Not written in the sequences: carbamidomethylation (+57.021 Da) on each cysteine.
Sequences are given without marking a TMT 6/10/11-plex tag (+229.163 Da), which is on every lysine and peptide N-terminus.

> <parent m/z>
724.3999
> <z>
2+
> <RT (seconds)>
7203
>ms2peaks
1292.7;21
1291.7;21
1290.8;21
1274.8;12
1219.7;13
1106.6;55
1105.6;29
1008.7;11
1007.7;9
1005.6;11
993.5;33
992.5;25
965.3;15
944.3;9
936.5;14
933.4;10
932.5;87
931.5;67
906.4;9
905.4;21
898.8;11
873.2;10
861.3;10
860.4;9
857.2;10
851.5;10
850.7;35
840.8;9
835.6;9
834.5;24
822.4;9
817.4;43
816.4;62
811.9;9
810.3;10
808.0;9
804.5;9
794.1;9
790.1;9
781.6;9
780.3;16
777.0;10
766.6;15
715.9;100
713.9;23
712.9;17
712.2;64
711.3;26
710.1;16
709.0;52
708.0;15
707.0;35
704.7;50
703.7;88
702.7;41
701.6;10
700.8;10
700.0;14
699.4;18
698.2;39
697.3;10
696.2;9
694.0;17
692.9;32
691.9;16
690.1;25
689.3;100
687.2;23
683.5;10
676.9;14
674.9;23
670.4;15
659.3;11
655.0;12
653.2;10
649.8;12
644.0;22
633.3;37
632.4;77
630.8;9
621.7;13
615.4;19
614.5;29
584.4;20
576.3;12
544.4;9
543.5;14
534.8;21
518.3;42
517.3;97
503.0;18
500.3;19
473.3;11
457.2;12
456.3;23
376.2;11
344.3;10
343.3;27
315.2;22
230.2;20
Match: ILSASDDQTIR
Match probability: 99%
Competing matches: none
PTMs: only the fixed ones; Elemental formula: C58[13C]4H107N16[15N]O22; Calculated monoisotopic mass: 1446.7881 Da; Intensity explained: 27%; Cleavages seen: 6 of 10; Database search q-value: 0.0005; Protein match: Coatomer subunit alpha (Copa, G3V6T1); Position in protein: 111-121; Peptide ends: one end was not made by the enzyme
Annotation: y4 at 517.3, y5 +D at 632.4, y7 +SD at 834.5, y8 +A at 905.4, y9 +S at 992.5, y10 +L at 1105.6, b1 +I at 343.3, b2 +L at 456.3, b3 +S at 543.5, b4 +A at 614.5, b6 +SD at 816.4, b7 +D at 931.5, y4-NH3 at 500.3, b5-H2O at 683.5, a1 at 315.2, y4 M+1 at 518.3, y5 M+1 at 633.3, y7 M+1 at 835.6, y8 M+1 at 906.4

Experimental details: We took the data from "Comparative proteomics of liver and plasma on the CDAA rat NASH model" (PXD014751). The sample was prepared from Rattus norvegicus. The sample: strain: Han Wistar (RjHan:WI); time: 12 weeks on diet; diet: CDAA and CSAA animals mixed in one TMT plex. Digestion protease: trypsin. Fragmentation was carried out by CID, with Orbitrap Fusion Lumos as the instrument. Fragment tolerance: 0.5 m/z.